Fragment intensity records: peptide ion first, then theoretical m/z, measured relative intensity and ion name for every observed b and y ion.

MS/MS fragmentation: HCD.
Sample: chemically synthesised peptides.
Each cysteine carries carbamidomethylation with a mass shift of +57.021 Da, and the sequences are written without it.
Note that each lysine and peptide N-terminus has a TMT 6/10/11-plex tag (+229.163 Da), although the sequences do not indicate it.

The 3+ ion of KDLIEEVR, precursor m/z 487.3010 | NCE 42
175.119:52 (y1);274.187:70 (y2);294.218:4 (b1++);351.731:100 (b2++)
403.230:11 (y3);408.273:40 (b3++);464.815:23 (b4++);529.337:36 (b5++)
532.273:7 (y4);593.858:12 (b6++);645.357:6 (y5);702.455:3 (b2)
758.441:18 (y6);815.539:2 (b3);873.468:6 (y7);1057.666:1 (b5)

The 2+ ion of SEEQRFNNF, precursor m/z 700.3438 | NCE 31
166.086:8 (y1);280.129:9 (y2);317.202:15 (b1);394.172:5 (y3)
430.227:41 (b5++);446.245:37 (b2);503.761:9 (b6++);560.783:25 (b7++)
575.287:100 (b3);617.804:70 (b8++);697.342:11 (y5);703.346:39 (b4)
825.400:91 (y6);954.443:31 (y7);1006.516:5 (b6);1083.485:23 (y8)
1120.558:9 (b7)

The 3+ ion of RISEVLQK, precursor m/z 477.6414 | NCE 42
193.639:20 (b1++);293.697:9 (b3++);358.219:100 (b4++);376.276:65 (y1)
386.271:13 (b1);407.753:28 (b5++);464.295:18 (b6++);504.334:85 (y2)
528.324:8 (b7++);586.387:15 (b3);617.418:43 (y3);715.430:46 (b4)
814.498:18 (b5);927.582:10 (b6)

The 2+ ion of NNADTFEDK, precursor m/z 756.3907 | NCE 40
344.213:49 (b1);376.276:100 (y1);458.256:40 (b2);491.303:26 (y2)
529.293:18 (b3);620.345:19 (y3);644.320:78 (b4);745.368:17 (b5)
767.414:13 (y4);868.461:22 (y5);892.436:11 (b6);983.488:7 (y6)
1021.479:6 (b7);1054.525:4 (y7);1136.506:10 (b8);1168.568:4 (y8)

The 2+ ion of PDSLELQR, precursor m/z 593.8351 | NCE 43
175.119:100 (y1);303.178:13 (y2);327.223:1 (b1);416.262:43 (y3)
442.250:57 (b2);529.282:47 (b3);545.304:6 (y4);642.366:40 (b4)
658.388:5 (y5);745.420:61 (y6);771.409:67 (b5);860.447:6 (y7)
884.493:10 (b6)

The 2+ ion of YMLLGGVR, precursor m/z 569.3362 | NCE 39
175.119:93 (y1);274.187:4 (y2);331.209:6 (y3);388.230:19 (y4)
393.234:49 (b1);501.314:20 (y5);524.274:63 (b2);614.398:22 (y6)
637.358:100 (b3);745.439:51 (y7);750.442:35 (b4);807.464:33 (b5)
864.485:79 (b6);963.553:19 (b7)

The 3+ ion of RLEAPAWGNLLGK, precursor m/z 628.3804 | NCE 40
193.639:2 (b1++);314.703:12 (b3++);350.221:6 (b4++);376.276:14 (y1)
386.271:5 (b1);398.748:20 (b5++);433.297:100 (y2);434.266:13 (b6++)
499.355:2 (b2);527.306:13 (b7++);546.381:66 (y3);555.817:35 (b8++)
612.838:55 (b9++);628.398:20 (b3);659.465:15 (y4);669.380:4 (b10++)
699.435:11 (b4);773.508:7 (y5);796.488:4 (b5);830.530:17 (y6)
867.525:31 (b6);1016.609:3 (y7);1053.604:4 (b7);1087.646:1 (y8)
1110.626:10 (b8);1224.669:19 (b9);1337.753:1 (b10)

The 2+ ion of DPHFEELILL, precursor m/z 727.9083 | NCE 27
245.186:3 (y2);345.197:6 (b1);428.214:3 (b5++);492.735:36 (b6++)
549.277:100 (b7++);579.309:2 (b3);605.819:45 (b8++);662.361:11 (b9++)
726.377:1 (b4);984.462:1 (b6);1097.547:3 (b7);1210.631:2 (b8)